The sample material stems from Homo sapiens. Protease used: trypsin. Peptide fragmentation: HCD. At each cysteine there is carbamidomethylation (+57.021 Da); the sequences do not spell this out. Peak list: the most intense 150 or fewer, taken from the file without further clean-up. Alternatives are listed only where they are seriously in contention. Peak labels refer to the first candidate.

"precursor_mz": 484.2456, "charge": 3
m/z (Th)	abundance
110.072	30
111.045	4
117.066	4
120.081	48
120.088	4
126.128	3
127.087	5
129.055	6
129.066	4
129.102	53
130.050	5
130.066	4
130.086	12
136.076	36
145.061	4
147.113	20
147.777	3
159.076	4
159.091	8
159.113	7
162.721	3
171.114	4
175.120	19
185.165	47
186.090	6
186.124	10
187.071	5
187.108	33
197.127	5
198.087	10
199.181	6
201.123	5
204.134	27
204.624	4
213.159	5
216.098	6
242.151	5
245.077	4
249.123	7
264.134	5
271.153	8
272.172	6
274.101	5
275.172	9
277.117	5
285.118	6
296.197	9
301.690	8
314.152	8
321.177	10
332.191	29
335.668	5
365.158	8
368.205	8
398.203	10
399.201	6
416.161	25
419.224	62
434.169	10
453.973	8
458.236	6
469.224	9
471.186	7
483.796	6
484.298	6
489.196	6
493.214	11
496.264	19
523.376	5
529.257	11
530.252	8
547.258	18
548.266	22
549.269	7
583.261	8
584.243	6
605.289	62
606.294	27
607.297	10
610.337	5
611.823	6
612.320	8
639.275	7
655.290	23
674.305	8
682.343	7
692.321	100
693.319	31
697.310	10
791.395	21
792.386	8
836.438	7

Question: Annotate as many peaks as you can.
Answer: 147.113 = y1 +K, 204.134 = y2 +G, 275.172 = y3 +A, 332.191 = y4 +G, 419.224 = y5 +S, 548.266 = y6 +E, 605.289 = y7 +G, 692.321 = y8 +S, 791.395 = y9 +V, 434.169 = b4, 547.258 = b5 +I, 129.102 = y1-18, 130.086 = y1-17, 186.124 = y2-18, 187.108 = y2-17, 530.252 = y6-18, 674.305 = y8-18, 416.161 = b4-18, 117.066 = int(SG-28), 129.066 = int(GA), 145.061 = int(SG), 159.076 = int(GE-28), 185.165 = int(IV-28), 187.071 = int(GE), 198.087 = int(SQ-18), 201.123 = int(SI), 213.159 = int(IV), 216.098 = int(SQ), 274.101 = int(SGE), 549.269 = y6 isotope, 606.294 = y7 isotope, 607.297 = y7 2nd isotope, 693.319 = y8 isotope

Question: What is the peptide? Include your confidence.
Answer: MSQSIIVSGESGAGK
Conf.: 0.99

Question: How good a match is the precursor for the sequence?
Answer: The m/z calculates to 484.2451, so the error is +1.1 ppm.

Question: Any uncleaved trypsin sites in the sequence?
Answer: No.

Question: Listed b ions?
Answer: b4 and b5.

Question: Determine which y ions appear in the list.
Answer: y1, y2, y3, y4, y5, y6, y7, y8 and y9.